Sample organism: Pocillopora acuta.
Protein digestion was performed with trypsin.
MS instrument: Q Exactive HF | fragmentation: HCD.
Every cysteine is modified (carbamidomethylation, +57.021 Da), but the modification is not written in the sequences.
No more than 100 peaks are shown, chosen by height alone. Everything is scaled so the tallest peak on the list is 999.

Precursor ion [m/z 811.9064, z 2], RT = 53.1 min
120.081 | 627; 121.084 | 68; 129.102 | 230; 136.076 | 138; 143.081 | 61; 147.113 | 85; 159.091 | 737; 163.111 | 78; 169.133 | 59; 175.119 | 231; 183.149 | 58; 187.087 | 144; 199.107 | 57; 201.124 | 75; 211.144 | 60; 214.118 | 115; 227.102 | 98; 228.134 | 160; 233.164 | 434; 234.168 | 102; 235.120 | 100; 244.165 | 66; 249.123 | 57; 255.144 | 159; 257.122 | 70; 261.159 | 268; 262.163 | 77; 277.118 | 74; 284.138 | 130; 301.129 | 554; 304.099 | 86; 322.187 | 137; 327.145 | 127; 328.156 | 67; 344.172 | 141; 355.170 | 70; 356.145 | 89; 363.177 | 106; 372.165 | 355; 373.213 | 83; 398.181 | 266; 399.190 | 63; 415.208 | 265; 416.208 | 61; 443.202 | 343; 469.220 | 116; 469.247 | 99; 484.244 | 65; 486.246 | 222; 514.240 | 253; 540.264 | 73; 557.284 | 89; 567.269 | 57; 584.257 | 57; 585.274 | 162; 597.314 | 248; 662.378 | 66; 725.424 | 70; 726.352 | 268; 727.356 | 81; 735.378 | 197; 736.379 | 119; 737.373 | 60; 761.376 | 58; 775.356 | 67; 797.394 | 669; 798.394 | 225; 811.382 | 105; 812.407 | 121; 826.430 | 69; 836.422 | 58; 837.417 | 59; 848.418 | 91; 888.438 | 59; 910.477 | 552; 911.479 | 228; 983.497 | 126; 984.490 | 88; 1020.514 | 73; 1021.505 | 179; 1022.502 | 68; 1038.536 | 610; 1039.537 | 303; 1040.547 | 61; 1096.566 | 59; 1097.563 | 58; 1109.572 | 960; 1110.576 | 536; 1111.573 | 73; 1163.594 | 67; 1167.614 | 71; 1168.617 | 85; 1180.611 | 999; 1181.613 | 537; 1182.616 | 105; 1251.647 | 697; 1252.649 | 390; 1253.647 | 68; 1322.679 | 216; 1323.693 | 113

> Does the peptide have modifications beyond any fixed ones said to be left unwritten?
Modifications to report: none.

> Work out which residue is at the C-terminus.
That is arginine (R).

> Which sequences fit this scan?
GGWAAAAQLAEQFFR, probability 0.99

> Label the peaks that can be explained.
| m/z | ion |
|---|---|
| 120.08 | Imm-F |
| 121.08 | Imm-F 13C |
| 143.08 | internal-AA |
| 159.09 | Imm-W |
| 175.12 | y1 |
| 214.12 | internal-AAA |
| 301.13 | b3 |
| 322.19 | y2 |
| 344.17 | a4 |
| 372.17 | b4 |
| 415.21 | a5 |
| 416.21 | a5 13C |
| 443.20 | b5 |
| 486.25 | a6 |
| 514.24 | b6 |
| 557.28 | a7 |
| 567.27 | b7-18 |
| 585.27 | b7 |
| 597.31 | y4 |
| 726.35 | y5 |
| 727.36 | y5 13C |
| 797.39 | y6 |
| 798.39 | y6 13C |
| 910.48 | y7 |
| 911.48 | y7 13C |
| 1020.51 | y8-18 |
| 1021.51 | y8-17 |
| 1022.50 | y8-17 13C |
| 1038.54 | y8 |
| 1039.54 | y8 13C |
| 1040.55 | y8 13C2 |
| 1109.57 | y9 |
| 1110.58 | y9 13C |
| 1111.57 | y9 13C2 |
| 1163.59 | y10-17 |
| 1180.61 | y10 |
| 1181.61 | y10 13C |
| 1182.62 | y10 13C2 |
| 1251.65 | y11 |
| 1252.65 | y11 13C |
| 1253.65 | y11 13C2 |
| 1322.68 | y12 |
| 1323.69 | y12 13C |

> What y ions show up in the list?
y1, y2, y4, y5, y6, y7, y8, y9, y10, y11 and y12.

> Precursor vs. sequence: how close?
Taking 811.9073 as the calculated m/z, the error equals -1.2 ppm.

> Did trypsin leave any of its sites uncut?
The peptide contains none.

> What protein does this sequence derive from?
Uncharacterized protein (pdam_00018378, A0A3M6U8J9, Pocillopora damicornis), residues 178 to 192 (other genes whose proteins hold it: 1).